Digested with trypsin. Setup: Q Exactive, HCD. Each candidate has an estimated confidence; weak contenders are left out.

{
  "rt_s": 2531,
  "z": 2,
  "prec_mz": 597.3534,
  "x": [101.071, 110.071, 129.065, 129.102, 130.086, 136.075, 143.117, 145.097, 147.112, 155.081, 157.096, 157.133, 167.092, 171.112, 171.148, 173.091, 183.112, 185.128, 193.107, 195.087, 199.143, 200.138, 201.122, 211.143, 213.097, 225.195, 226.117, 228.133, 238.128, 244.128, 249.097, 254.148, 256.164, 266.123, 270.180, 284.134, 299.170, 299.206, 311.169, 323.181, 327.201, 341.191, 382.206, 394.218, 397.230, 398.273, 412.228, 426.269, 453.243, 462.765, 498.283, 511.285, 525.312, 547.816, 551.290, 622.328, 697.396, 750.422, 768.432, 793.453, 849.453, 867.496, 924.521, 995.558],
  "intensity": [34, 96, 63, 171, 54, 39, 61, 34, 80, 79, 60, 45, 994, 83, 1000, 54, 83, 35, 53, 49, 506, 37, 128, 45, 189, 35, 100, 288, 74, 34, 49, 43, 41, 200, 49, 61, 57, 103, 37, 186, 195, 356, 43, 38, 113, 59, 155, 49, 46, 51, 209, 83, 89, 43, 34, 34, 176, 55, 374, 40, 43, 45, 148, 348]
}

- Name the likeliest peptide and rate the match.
  VVAGVATALAH[Carbamidomethyl]K
ID confidence: 0.90

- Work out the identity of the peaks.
  int AG-CO at 101.07 | immonium H at 110.07 | int AG at 129.07 | y1-H2O at 129.10 | y1-NH3 at 130.09 | int VA-CO at 143.12 | int AT-CO at 145.10 | y1 at 147.11 | int AT-H2O at 155.08 | int GV at 157.10 | int AL-CO at 157.13 | int VA at 171.11 | a2 at 171.15 | int AT at 173.09 | int AL at 185.13 | b2 at 199.14 | int ATA-H2O at 226.12 | int VAG at 228.13 | int AH[Carbamidomethyl]-CO at 238.13 | int ATA at 244.13 | int ALA at 256.16 | int AH[Carbamidomethyl] at 266.12 | b3 at 270.18 | int AGVA at 299.17 | a4 at 299.21 | y2-H2O at 323.18 | b4 at 327.20 | y2 at 341.19 | y3-H2O at 394.22 | a5 at 398.27 | y3 at 412.23 | b5 at 426.27 | y9++ at 462.77 | y10++ at 498.28 | y4 at 525.31 | y11++ at 547.82 | y6 at 697.40 | y7-H2O at 750.42 | y7 at 768.43 | y8 at 867.50 | y9 at 924.52 | y10 at 995.56